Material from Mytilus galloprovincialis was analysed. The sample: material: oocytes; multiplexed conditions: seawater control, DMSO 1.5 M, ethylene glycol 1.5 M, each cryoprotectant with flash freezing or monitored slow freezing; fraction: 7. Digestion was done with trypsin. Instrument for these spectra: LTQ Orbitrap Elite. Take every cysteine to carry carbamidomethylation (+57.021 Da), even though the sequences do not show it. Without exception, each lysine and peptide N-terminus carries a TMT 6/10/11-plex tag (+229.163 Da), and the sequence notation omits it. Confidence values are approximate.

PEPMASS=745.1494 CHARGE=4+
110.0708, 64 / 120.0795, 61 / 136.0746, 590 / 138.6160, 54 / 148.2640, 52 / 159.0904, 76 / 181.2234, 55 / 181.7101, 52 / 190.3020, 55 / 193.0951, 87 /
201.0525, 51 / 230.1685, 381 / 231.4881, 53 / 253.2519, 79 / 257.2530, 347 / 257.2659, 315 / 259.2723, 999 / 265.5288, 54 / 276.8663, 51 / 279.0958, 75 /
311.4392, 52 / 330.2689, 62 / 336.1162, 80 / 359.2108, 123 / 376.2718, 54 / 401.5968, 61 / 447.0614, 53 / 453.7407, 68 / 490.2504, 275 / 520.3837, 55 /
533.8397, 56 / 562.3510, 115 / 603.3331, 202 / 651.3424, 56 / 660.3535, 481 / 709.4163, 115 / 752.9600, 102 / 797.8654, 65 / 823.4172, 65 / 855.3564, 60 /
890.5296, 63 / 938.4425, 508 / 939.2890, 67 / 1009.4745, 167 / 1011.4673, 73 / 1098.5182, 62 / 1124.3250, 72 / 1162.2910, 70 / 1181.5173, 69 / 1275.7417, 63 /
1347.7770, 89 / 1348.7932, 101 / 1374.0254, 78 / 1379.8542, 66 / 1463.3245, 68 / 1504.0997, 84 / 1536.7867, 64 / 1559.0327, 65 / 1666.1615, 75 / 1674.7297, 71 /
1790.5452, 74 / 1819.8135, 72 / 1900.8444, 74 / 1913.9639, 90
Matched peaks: y1 +K 376.2718, y2 +W 562.3510, y3 +F 709.4163, y4²⁺ +K 533.8397, y8²⁺ 752.9600, b1 +E 359.2108, b2 +M 490.2504, b3 +I 603.3331, b4 +G 660.3535, b5 +Y 823.4172, b6 +D 938.4425, b7 +A 1009.4745, internal GYD 336.1162, imm(F) 120.0795, imm(Y) 136.0746, imm(W) 159.0904, intact tag 230.1685
Peptide call: EMIGYDAATYEPLLDKFWK
Assignment confidence: 99%
Modifications: only the fixed ones
Formula: C132[13C]12H216N25[15N]3O37S
Bonds covered: 12 of 18
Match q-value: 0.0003